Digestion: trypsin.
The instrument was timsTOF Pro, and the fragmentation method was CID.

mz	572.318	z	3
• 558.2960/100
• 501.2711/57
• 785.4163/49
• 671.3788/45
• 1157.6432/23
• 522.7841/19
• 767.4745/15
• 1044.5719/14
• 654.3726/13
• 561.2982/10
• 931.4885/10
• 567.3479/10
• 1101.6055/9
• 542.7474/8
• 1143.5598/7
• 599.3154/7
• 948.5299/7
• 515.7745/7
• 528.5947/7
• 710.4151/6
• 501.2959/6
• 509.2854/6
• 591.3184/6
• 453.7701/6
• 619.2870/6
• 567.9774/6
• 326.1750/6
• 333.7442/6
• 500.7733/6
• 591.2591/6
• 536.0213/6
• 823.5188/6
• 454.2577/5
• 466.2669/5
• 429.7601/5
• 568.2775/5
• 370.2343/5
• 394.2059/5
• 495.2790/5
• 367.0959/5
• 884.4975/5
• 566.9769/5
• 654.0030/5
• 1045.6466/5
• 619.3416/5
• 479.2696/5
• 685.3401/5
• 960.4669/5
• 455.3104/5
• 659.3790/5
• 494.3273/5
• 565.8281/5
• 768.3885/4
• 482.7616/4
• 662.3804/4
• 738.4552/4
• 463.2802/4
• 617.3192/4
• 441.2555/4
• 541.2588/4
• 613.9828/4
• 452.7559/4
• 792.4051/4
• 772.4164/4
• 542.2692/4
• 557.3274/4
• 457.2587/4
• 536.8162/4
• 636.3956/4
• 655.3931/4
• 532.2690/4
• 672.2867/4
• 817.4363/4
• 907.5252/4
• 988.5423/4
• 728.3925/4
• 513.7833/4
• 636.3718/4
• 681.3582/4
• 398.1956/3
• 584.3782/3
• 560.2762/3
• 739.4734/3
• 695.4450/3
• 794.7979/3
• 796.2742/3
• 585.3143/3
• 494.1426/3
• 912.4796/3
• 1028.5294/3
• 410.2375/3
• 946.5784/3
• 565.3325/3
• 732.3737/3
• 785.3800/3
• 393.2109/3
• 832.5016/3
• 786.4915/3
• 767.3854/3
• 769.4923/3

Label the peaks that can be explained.
* 501.2711 = y5
* 558.2960 = y6 +G
* 671.3788 = y7 +I
* 785.4163 = y8 +N
* 393.2109 = y8²⁺
* 454.2577 = b4
* 567.3479 = b5 +I
* 654.3726 = b6 +S
* 767.4745 = b7 +L
* 1044.5719 = b9 +YN
* 522.7841 = b9²⁺
* 1157.6432 = b10 +I
* 541.2588 = y6-NH3
* 768.3885 = y8-NH3
* 636.3718 = b6-H2O
* 457.2587 = b8-NH3²⁺
* 513.7833 = b9-H2O²⁺
* 599.3154 = b11-NH3²⁺

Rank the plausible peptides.
PDKIISLYNIGPAASR
Est. probability: 99%
Competing matches: none

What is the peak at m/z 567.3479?
m/z 567.3479: b5, the first 5 residues (PDKII), charge 1+.

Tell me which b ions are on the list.
b4, b5, b6, b7, b9 and b10.

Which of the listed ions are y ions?
y5, y6, y7 and y8.

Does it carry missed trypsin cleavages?
1 in total, after K3.